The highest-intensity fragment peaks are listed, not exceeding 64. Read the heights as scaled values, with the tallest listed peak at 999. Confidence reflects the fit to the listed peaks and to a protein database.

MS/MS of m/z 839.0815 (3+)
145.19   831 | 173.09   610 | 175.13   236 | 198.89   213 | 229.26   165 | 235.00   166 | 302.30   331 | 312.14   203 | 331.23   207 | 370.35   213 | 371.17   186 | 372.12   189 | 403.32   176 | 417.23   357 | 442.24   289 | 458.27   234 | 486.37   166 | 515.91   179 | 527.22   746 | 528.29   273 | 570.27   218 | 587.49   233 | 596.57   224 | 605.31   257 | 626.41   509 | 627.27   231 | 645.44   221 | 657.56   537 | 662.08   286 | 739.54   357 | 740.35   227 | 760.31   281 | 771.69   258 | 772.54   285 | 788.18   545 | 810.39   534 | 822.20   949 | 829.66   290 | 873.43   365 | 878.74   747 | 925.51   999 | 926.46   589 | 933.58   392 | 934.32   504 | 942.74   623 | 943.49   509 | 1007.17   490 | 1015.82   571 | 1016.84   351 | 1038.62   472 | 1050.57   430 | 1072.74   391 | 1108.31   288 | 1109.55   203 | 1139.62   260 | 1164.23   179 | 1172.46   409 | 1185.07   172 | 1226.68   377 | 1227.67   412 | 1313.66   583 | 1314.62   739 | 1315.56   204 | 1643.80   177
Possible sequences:
  TAEDSQQLTDISSTLDALVSQHR - near certain, 99%
Molecular formula: C103H171N31O42
Calculated mass: 2514.2198 Da
Mass error: +1.1 ppm
Matched intensity: 56%
Order not fixed by the main ion series: T1-A2, E3-D4, S5-Q6, D10-I11, S20-Q21
Ions assigned:
y1+: 175.13
y2+: 312.14
y4+: 527.22
y5+: 626.41
y6++: 370.35
y7+: 810.39
y8+: 925.51
y9+: 1038.62
y10+: 1139.62
y10++: 570.27
y11+: 1226.68
y12+: 1313.66
y12++: 657.56
y14++: 771.69
y15++: 822.20
y16++: 878.74
y17++: 942.74
y21++: 1172.46
b2+: 173.09
b4+: 417.23
b7+: 760.31
b8+: 873.43
b12++: 645.44
a2+: 145.19
y11-NH3++ or y11-H2O++: 605.31
b14++ or y6+: 739.54
y4+ iso1: 528.29
y5+ iso1: 627.27
y8+ iso1: 926.46

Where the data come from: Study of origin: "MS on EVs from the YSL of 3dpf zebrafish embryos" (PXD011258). organism=Danio rerio. Recorded for this sample: material: extracellular vesicles. Cleaved with trypsin. These are HCD spectra acquired on LTQ Orbitrap. Expect fragment mass errors of up to 0.5 m/z.